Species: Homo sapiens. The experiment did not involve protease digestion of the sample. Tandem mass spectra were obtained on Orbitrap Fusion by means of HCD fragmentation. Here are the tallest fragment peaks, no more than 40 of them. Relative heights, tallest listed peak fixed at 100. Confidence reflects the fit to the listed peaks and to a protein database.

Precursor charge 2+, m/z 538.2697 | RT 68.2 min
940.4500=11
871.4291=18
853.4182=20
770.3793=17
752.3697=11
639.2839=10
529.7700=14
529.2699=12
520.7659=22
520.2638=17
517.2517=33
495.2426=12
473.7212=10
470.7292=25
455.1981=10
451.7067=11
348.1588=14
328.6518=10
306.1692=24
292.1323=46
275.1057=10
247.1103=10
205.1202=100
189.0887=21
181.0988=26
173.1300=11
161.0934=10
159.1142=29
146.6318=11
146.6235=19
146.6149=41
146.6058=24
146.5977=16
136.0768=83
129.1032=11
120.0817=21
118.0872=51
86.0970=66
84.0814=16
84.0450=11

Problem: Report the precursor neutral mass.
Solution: Take the m/z, subtract 1.00728, multiply what remains by 2, and you get 1074.525 Da.

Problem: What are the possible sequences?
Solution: YQYTTLTSV - 99%

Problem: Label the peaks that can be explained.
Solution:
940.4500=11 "b8-H2O"
871.4291=18 "b7"
853.4182=20 "b7-H2O"
770.3793=17 "b6"
752.3697=11 "b6-H2O"
639.2839=10 "b5-H2O"
529.7700=14 "p-H2O^2 M+1"
529.2699=12 "p-H2O^2"
520.7659=22 "?"
520.2638=17 "?"
517.2517=33 "?"
495.2426=12 "?"
473.7212=10 "?"
470.7292=25 "?"
455.1981=10 "b3"
451.7067=11 "?"
348.1588=14 "?"
328.6518=10 "?"
306.1692=24 "y3"
292.1323=46 "b2"
275.1057=10 "b2-NH3"
247.1103=10 "?"
205.1202=100 "y2"
189.0887=21 "int. TS"
181.0988=26 "?"
173.1300=11 "?"
161.0934=10 "int. TS-CO"
159.1142=29 "?"
146.6318=11 "?"
146.6235=19 "?"
146.6149=41 "?"
146.6058=24 "?"
146.5977=16 "?"
136.0768=83 "Imm-Y"
129.1032=11 "?"
120.0817=21 "?"
118.0872=51 "y1"
86.0970=66 "Imm-L/I"
84.0814=16 "?"
84.0450=11 "Imm-Q-NH3"

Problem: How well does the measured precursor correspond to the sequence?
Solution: Using the theoretical m/z of 538.2689, one obtains an error of +1.4 ppm.

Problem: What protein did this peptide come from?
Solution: Solute carrier family 35 member F2 (SLC35F2, Q8IXU6), residues 129 to 137.

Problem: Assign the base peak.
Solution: The ion y2 accounts for m/z 205.1202: the last 2 residues (SV), charge 1+.

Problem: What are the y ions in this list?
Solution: y1, y2 and y3.